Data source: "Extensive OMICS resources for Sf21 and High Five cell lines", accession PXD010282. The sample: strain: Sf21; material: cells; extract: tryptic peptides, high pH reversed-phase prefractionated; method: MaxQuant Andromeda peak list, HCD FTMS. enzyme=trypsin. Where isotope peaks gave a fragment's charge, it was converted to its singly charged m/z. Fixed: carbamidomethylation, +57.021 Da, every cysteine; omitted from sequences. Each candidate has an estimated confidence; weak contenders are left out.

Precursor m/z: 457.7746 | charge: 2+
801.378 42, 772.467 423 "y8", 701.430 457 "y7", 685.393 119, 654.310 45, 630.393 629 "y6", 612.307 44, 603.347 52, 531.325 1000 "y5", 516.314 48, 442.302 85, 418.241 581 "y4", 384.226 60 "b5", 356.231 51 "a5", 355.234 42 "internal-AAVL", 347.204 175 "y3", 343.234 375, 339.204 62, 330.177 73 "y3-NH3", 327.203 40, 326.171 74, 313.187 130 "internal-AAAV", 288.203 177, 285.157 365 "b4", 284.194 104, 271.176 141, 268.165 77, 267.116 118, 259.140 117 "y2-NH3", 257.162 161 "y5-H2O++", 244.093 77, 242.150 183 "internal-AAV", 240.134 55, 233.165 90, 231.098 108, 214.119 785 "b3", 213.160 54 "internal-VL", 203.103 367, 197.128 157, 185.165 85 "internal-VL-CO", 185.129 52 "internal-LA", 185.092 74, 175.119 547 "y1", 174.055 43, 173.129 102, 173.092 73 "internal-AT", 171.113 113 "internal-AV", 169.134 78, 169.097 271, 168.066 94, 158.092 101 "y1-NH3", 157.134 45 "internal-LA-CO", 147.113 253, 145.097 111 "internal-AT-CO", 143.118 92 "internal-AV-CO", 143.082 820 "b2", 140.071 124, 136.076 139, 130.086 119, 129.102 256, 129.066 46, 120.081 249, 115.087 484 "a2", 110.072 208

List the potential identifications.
{"AAAAVLAATR": "high"}

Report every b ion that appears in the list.
b2, b3, b4 and b5.

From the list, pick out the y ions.
y1, y3, y4, y5, y6, y7 and y8.

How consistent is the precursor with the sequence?
Theory gives m/z 457.7745; the error is then +0.1 ppm.

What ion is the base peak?
The peak at m/z 531.325 is assigned to y5, which represents the last 5 residues (LAATR), charge 1+.